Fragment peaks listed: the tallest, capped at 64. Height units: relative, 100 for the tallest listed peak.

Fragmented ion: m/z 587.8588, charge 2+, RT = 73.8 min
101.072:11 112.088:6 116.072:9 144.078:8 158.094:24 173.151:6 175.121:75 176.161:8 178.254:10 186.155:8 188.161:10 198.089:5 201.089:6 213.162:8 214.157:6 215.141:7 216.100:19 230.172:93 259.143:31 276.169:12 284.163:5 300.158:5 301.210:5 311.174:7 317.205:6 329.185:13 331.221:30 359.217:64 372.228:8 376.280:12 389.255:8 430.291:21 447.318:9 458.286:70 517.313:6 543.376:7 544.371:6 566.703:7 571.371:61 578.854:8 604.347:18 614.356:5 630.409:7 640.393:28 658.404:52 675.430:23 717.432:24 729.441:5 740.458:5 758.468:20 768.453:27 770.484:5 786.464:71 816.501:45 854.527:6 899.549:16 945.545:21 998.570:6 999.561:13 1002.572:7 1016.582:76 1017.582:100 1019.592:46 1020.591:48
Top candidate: [TMT6plex]-EVLSQITR
Posterior probability: 99%
PTMs: a TMT 6/10/11-plex tag on the N-terminus
Monoisotopic mass: 1173.6920 Da
Mass error: +9.4 ppm
Bonds covered: 7 of 7
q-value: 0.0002
Protein's organism: Desulfitobacterium hafniense
Fragment ions: 101.072: immonium Q; 112.088: immonium R-17; 158.094: y1-17; 175.121: y1; 198.089: int(SQ-18); 213.162: int(VL); 215.141: int(IT); 216.100: int(SQ); 230.172: whole tag; 259.143: y2-17; 276.169: y2; 311.174: int(LSQ-18); 329.185: int(LSQ); 331.221: a1; 359.217: b1; 372.228: y3-17; 389.255: y3; 430.291: a2; 458.286: b2; 517.313: y4; 543.376: a3; 571.371: b3; 578.854: p-18(2+); 604.347: y5; 630.409: a4; 640.393: b4-18; 658.404: b4; 717.432: y6; 758.468: a5; 768.453: b5-18; 786.464: b5; 816.501: y7; 899.549: b6

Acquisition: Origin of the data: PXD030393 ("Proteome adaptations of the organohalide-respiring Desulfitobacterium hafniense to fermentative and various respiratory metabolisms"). This sample is of Desulfitobacterium hafniense DCB-2 origin. Proteins were subjected to digestion with trypsin. Data were collected with HCD fragmentation on Orbitrap Fusion Lumos.